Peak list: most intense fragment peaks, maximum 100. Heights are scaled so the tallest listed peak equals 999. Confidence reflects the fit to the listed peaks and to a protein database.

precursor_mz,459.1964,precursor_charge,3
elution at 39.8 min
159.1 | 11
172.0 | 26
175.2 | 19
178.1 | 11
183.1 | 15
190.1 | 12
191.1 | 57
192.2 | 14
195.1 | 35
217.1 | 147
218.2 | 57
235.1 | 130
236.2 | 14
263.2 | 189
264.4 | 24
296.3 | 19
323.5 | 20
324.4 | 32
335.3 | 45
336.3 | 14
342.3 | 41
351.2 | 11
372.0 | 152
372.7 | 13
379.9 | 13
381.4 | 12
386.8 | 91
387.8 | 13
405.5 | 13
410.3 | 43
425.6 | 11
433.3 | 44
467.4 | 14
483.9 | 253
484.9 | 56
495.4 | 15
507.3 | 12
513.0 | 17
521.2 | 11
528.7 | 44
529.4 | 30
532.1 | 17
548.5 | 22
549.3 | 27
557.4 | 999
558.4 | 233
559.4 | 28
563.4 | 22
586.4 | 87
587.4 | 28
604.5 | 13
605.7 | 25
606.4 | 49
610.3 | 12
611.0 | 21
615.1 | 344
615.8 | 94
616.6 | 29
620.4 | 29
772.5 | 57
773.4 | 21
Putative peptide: FDFGHWGH(+57.02)C(+57.02)R
Confidence: likely
Runners-up: none found
Observed mass: 1374.567 Da
Interpreted peaks:
mz,ion
235.1,a2
263.2,b2
335.3,y2
372.0,y8 3+
386.8,y5 2+ or b6-H2O 2+
410.3,b3
483.9,y7 2+
529.4,y3
557.4,y8 2+
586.4,y4
587.4,y4 iso1
615.1,y9 2+

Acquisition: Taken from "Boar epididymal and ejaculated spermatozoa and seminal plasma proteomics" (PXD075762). The sample was sourced from Sus scrofa domesticus. Recorded for this sample: strain: Pietrain; material: ejaculated spermatozoa; health: mature fertile; fraction: gel band 19; extract: SDS extraction, SDS-PAGE in-gel tryptic digest. Proteins were digested with trypsin. Fragmentation was carried out by CID, with LTQ Orbitrap Velos as the instrument. Fragment tolerance: 0.5 m/z.